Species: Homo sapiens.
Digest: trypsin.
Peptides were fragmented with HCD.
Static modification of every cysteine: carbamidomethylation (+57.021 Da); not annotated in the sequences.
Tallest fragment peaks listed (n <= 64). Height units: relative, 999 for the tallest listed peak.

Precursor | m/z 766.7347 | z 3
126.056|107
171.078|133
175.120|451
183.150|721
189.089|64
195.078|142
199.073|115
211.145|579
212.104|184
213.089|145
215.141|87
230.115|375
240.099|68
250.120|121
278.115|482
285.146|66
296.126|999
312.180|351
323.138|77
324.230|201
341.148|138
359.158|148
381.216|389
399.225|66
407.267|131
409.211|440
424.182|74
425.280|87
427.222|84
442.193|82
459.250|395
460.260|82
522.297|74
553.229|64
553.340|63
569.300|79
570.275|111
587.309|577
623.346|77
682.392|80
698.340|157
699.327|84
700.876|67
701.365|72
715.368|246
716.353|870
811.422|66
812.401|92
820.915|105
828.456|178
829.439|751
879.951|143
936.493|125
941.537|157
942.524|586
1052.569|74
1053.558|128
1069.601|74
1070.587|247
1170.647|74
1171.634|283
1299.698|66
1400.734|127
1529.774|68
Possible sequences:
  ESPLLTQETQTQLLQ[+0.9840]QFHR, 0.80
  ESPLLTQETQTQ[+0.9840]LLQQFHR, 0.15
Too few site-determining ions to place the modification firmly.
Precursor neutral mass: 2297.182 Da
Peaks accounted for under the best match:
y1: 175.120
y2: 312.180
y3: 459.250
y4: 587.309
y5: 716.353
y6: 829.439
y7: 942.524
y8: 1070.587
y9: 1171.634
y10: 1299.698
y11: 1400.734
y11²⁺: 700.876
y12: 1529.774
y14²⁺: 879.951
y15²⁺: 936.493
b4: 427.222
y4-H2O: 569.300
y5-NH3: 699.327
y8-NH3: 1053.558
y13-NH3²⁺: 820.915
b2-H2O: 199.073
b3-H2O: 296.126
b4-H2O: 409.211
b5-H2O: 522.297
b6-H2O: 623.346
a2: 189.089
a4: 399.225
int(PL-CO): 183.150
int(PL): 211.145
int(TQ-H2O): 212.104
int(LT): 215.141
int(TQ): 230.115
int(PLL): 324.230
int(TQE-H2O): 341.148
int(TQE): 359.158
int(PLLT): 425.280
int(PLLTQ): 553.340